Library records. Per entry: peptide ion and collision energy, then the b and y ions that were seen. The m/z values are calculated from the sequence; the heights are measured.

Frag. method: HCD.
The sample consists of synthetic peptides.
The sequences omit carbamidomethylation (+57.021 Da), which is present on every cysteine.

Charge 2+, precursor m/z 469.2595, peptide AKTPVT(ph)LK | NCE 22
147.113 <7> <y1+>
200.139 <75> <b2+>
260.197 <12> <y2+>
301.187 <30> <b3+>
369.694 <2> <y6++>
433.741 <9> <y7++>
497.308 <3> <b5+>
540.279 <3> <y4+>
637.332 <68> <y5+>
738.380 <100> <y6+>
791.406 <2> <b7+>
866.475 <2> <y7+>

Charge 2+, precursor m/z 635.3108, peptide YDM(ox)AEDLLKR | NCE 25
175.119 <15> <y1+>
279.098 <10> <b2+>
303.214 <11> <y2+>
416.298 <8> <y3+>
426.133 <20> <b3+>
496.266 <100> <y8++>
497.170 <7> <b4+>
529.382 <20> <y4+>
553.779 <43> <y9++>
626.213 <5> <b5+>
644.409 <24> <y5+>
741.240 <9> <b6+>
773.452 <26> <y6+>
844.489 <35> <y7+>
854.324 <5> <b7+>
967.408 <5> <b8+>
991.524 <11> <y8+>
1095.503 <1> <b9+>
1106.551 <5> <y9+>

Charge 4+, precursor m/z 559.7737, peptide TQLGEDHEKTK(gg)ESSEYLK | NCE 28
147.113 <4> <y1+>
230.114 <19> <b2+>
343.198 <2> <b3+>
423.260 <1> <y3+>
531.602 <3> <y12+++>
569.944 <2> <y13+++>
570.270 <3> <b10++>
599.801 <2> <y9++>
631.966 <31> <y15+++>
639.335 <1> <y5+>
663.849 <2> <y10++>
669.660 <100> <y16+++>
712.347 <5> <y17+++>
726.367 <3> <y6+>
728.370 <3> <y11++>
796.899 <2> <y12++>
854.413 <2> <y13++>
855.409 <3> <y7+>
947.445 <4> <y15++>

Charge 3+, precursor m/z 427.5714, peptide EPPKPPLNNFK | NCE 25
147.113 <2> <y1+>
227.103 <1> <b2+>
294.181 <4> <y2+>
366.706 <5> <y6++>
408.224 <4> <y3+>
415.232 <89> <y7++>
479.279 <26> <y8++>
522.267 <30> <y4+>
527.806 <70> <y9++>
576.332 <2> <y10++>
635.351 <6> <y5+>
732.404 <16> <y6+>
829.457 <100> <y7+>

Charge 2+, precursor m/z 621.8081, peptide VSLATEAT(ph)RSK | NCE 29
147.113 <37> <y1+>
187.108 <77> <b2+>
234.145 <11> <y2+>
300.192 <43> <b3+>
371.229 <36> <b4+>
390.246 <24> <y3+>
436.697 <18> <y7++>
472.216 <35> <y8++>
528.758 <59> <y9++>
572.274 <91> <y10++>
642.297 <26> <y5+>
771.340 <26> <y6+>
872.387 <100> <y7+>
943.424 <100> <y8+>
1056.509 <33> <y9+>
1143.541 <17> <y10+>

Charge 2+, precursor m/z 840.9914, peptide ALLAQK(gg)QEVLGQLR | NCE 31
175.119 <16> <y1+>
185.128 <45> <b2+>
288.203 <16> <y2+>
298.213 <52> <b3+>
369.250 <20> <b4+>
416.262 <8> <y3+>
473.283 <76> <y4+>
497.308 <10> <b5+>
586.367 <51> <y5+>
592.841 <18> <y9++>
656.870 <18> <y10++>
685.436 <33> <y6+>
692.389 <40> <y11++>
739.446 <16> <b6+>
748.931 <36> <y12++>
805.473 <8> <y13++>
814.478 <58> <y7+>
867.505 <8> <b7+>
942.537 <100> <y8+>
1095.616 <10> <b9+>
1184.675 <64> <y9+>
1312.733 <47> <y10+>
1383.770 <36> <y11+>
1496.854 <6> <y12+>

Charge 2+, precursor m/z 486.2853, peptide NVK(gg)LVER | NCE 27
175.119 <20> <y1+>
214.119 <17> <b2+>
304.162 <23> <y2+>
379.730 <28> <y5++>
403.230 <43> <y3+>
429.264 <71> <y6++>
456.257 <36> <b3+>
516.314 <100> <y4+>
569.341 <11> <b4+>
668.409 <8> <b5+>
758.452 <97> <y5+>

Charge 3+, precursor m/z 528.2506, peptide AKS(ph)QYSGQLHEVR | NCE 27
175.119 <17> <y1+>
200.139 <100> <b2+>
270.648 <36> <y4++>
274.187 <42> <y2+>
327.190 <18> <y5++>
367.138 <4> <b3+>
391.219 <5> <y6++>
403.230 <42> <y3+>
419.730 <18> <y7++>
463.246 <40> <y8++>
465.689 <4> <b8++>
540.289 <95> <y4+>
544.778 <49> <y9++>
590.761 <7> <b10++>
608.807 <31> <y10++>
653.373 <43> <y5+>
655.282 <15> <b11++>
658.260 <3> <b5+>
692.306 <69> <y11++>
781.432 <6> <y6+>
838.453 <21> <y7+>
925.485 <40> <y8+>
930.372 <14> <b8+>
1043.456 <6> <b9+>
1088.548 <12> <y9+>

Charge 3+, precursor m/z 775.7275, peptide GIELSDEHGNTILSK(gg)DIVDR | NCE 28
171.113 <62> <b2+>
175.119 <25> <y1+>
290.146 <15> <y2+>
300.155 <52> <b3+>
389.214 <19> <y3+>
413.239 <8> <b4+>
430.235 <11> <y6++>
473.751 <32> <y7++>
500.271 <4> <b5+>
502.298 <30> <y4+>
526.736 <1> <b10++>
530.293 <30> <y8++>
577.260 <16> <b11++>
586.835 <5> <y9++>
617.325 <47> <y5+>
633.802 <5> <b12++>
637.359 <3> <y10++>
690.344 <3> <b13++>
722.891 <4> <y12++>
791.421 <24> <y13++>
854.929 <2> <b15++>
855.942 <14> <y14++>
859.463 <27> <y6+>
881.400 <6> <b8+>
912.442 <7> <b16++>
913.456 <19> <y15++>
946.495 <89> <y7+>
956.972 <100> <y16++>
1013.514 <66> <y17++>
1052.464 <7> <b10+>
1059.579 <81> <y8+>
1078.035 <91> <y18++>
1153.512 <29> <b11+>
1172.663 <9> <y9+>
1266.596 <20> <b12+>
1273.711 <5> <y10+>
1379.680 <11> <b13+>
1387.754 <4> <y11+>
1444.775 <10> <y12+>
1466.712 <3> <b14+>

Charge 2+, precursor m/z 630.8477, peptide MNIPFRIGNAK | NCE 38
147.113 <12> <y1+>
218.150 <5> <y2+>
246.091 <88> <b2+>
359.175 <4> <b3+>
389.214 <6> <y4+>
451.764 <15> <y8++>
502.298 <3> <y5+>
658.399 <2> <y6+>
759.397 <1> <b6+>
805.468 <6> <y7+>
902.521 <100> <y8+>
1015.605 <9> <y9+>
1129.648 <5> <y10+>

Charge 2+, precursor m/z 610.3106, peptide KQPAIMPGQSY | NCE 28
182.081 <30> <y1+>
257.161 <14> <b2+>
269.113 <61> <y2+>
354.214 <1> <b3+>
397.172 <4> <y3+>
425.251 <5> <b4+>
454.193 <2> <y4+>
476.258 <5> <b9++>
519.774 <13> <b10++>
538.335 <46> <b5+>
551.246 <100> <y5+>
669.375 <65> <b6+>
682.286 <51> <y6+>
766.428 <2> <b7+>
823.449 <8> <b8+>
951.508 <29> <b9+>
963.460 <11> <y9+>
1038.540 <6> <b10+>

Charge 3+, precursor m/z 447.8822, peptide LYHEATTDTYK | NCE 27
147.113 <21> <y1+>
206.116 <2> <y3++>
263.629 <3> <y4++>
272.132 <6> <b4++>
277.155 <5> <b2+>
307.650 <6> <b5++>
310.176 <24> <y2+>
314.153 <13> <y5++>
358.174 <9> <b6++>
364.677 <4> <y6++>
400.195 <4> <y7++>
408.698 <1> <b7++>
411.224 <43> <y3+>
414.214 <16> <b3+>
466.211 <2> <b8++>
516.735 <1> <b9++>
526.251 <71> <y4+>
533.246 <41> <y9++>
543.256 <16> <b4+>
614.293 <29> <b5+>
614.778 <100> <y10++>
627.298 <80> <y5+>
715.341 <17> <b6+>
728.346 <28> <y6+>
799.383 <17> <y7+>
816.389 <2> <b7+>
928.426 <31> <y8+>
931.416 <3> <b8+>

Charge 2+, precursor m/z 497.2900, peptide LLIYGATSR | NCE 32
175.119 <3> <y1+>
227.175 <62> <b2+>
262.151 <1> <y2+>
327.664 <2> <y6++>
340.259 <6> <b3+>
363.199 <3> <y3+>
384.206 <1> <y7++>
434.236 <5> <y4+>
491.257 <55> <y5+>
654.321 <100> <y6+>
767.405 <79> <y7+>
880.489 <8> <y8+>